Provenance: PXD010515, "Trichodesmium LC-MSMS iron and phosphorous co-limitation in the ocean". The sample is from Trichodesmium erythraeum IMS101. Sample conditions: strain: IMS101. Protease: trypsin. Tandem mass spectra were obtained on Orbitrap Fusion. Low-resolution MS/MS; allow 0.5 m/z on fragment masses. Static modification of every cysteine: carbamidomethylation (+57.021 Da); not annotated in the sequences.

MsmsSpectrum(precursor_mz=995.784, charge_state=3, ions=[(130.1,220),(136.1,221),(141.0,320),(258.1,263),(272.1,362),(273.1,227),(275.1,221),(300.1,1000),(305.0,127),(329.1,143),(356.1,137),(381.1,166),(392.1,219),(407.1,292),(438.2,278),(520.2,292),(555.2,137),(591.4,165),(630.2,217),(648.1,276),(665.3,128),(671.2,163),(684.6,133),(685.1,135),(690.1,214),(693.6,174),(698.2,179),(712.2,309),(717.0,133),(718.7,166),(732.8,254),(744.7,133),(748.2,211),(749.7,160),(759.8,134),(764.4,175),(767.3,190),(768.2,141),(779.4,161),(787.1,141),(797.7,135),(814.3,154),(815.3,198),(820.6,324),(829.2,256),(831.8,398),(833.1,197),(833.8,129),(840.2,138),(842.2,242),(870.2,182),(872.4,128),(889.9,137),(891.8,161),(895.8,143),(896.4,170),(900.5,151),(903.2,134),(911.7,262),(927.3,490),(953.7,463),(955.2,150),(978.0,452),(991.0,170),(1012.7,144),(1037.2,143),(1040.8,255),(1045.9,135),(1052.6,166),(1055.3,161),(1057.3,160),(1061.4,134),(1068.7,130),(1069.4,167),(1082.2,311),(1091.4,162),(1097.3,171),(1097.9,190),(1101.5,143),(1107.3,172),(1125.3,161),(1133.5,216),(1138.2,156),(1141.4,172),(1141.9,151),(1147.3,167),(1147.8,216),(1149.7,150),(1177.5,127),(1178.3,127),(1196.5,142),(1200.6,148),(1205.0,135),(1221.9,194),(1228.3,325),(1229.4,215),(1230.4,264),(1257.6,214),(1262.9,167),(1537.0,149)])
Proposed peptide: IWYGIATAHDFETHDGM(ox)TEENLYQK
Match confidence: 0.90
PTMs: oxidation on M17; Chemical formula: C133H189N33O44S; Monoisotopic mass: 2984.3287 Da; Bonds covered: 9 of 24; Protein's organism: Trichodesmium erythraeum; Observed mass: 2984.330 Da
Peak labels: 275.1 y2+; 438.2 y3+; 665.3 y5+; 1228.3 y10+; 1055.3 y17++; 1141.4 y19++; 1177.5 y20++; 300.1 b2+; 520.2 b4+; 258.1 y2-NH3+; 978.0 y16-H2O++; 1257.6 b11-H2O+; 272.1 a2+; 136.1 immonium Y; 1229.4 y10+ iso1